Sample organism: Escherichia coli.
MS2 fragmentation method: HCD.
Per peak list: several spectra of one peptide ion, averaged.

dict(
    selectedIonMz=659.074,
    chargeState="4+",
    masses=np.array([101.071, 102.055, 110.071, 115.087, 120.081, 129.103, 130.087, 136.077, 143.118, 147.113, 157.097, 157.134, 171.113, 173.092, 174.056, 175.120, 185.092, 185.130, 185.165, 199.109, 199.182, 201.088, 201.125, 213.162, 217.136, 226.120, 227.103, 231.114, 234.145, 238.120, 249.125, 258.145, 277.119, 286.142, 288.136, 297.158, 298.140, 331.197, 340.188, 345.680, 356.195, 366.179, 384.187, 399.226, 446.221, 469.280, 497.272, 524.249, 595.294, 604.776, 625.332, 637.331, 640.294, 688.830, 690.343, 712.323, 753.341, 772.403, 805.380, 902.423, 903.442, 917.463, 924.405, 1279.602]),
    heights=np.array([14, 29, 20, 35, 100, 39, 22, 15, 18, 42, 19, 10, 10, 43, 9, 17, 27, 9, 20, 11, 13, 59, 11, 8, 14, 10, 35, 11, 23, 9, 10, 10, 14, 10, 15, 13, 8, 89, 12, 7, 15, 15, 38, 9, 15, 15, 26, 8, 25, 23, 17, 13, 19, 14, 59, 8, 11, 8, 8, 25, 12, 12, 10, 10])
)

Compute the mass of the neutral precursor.
The neutral mass is 2632.267 Da, from (m/z − 1.00728) × 4.

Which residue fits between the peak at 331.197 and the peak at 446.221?
The separation is 115.024, consistent with aspartate (D) at residue mass 115.027.

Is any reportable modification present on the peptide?
Reportable modification: yes; a sodium ion in place of a proton on D12.

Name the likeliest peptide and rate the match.
SPAGAIQFEAVDAPEIIPDPFDPSK and a sodium ion in place of a proton (+21.982 Da), position not fixed by the fragments, 99%

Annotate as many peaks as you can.
101.071  immonium Q
102.055  immonium E
120.081  immonium F
129.103  y1-H2O
130.087  y1-NH3
143.118  int. AV-CO
147.113  y1
157.097  a2
157.134  int. AI-CO
171.113  int. AV
173.092  int. EA-CO
185.092  b2
185.130  int. AI
199.109  int. PE-CO
201.088  int. EA
226.120  int. PAG
227.103  int. PE
234.145  y2
238.120  b3-H2O
249.125  int. FE-CO
277.119  int. FE
297.158  y5(2+)
298.140  int. APE
331.197  y3
340.188  int. PEI
345.680  y6(2+)
356.195  a5
366.179  b5-H2O
384.187  b5
446.221  y4
469.280  a6
497.272  b6
595.294  y22(4+)
625.332  b7
690.343  y6
772.403  b8
805.380  y7
902.423  y8
903.442  y8+i
1279.602  b13